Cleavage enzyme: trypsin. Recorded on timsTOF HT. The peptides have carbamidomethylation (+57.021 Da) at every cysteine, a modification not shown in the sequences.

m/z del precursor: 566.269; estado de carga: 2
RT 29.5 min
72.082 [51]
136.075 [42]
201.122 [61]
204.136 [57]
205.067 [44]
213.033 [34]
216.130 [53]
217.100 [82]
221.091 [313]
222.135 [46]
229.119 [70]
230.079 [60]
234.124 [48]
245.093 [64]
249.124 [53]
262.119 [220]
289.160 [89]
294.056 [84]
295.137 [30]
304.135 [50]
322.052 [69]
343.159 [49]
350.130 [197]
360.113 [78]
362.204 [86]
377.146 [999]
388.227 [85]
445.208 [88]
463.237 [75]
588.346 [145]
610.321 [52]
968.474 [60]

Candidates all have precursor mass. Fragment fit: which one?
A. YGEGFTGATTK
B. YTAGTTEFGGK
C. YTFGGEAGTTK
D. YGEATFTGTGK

D
Matched b and y ions per candidate: 3 for A, 2 for B, 1 for C and 6 for D.

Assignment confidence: 0.99
Explained peaks: y2 (204.14), y4 (362.20), y6 (610.32), y10 (968.47), b2 (221.09), b3 (350.13), immonium Y (136.08)